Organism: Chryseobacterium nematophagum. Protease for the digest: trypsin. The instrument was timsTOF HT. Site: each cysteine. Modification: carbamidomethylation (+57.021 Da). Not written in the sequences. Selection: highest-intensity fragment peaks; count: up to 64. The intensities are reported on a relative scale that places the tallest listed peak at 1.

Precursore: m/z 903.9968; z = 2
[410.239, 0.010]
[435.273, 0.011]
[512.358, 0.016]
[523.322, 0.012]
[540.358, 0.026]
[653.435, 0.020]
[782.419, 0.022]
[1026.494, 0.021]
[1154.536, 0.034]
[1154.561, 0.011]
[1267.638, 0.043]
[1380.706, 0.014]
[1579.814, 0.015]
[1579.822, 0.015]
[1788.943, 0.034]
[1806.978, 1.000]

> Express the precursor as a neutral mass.
1805.979 Da. Working: subtract the proton mass 1.00728 from the m/z, then multiply by 2.

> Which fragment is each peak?
ion	m/z
b4-NH3	410.239
y3	435.273
a5	512.358
b5-NH3	523.322
b5	540.358
b6	653.435
y6	782.419
y8	1026.494
y9	1154.536
y10	1267.638
y11	1380.706
y13	1579.814
precursor	1806.978

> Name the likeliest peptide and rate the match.
KVAQIIQEDFAELFR
Match confidence: 0.99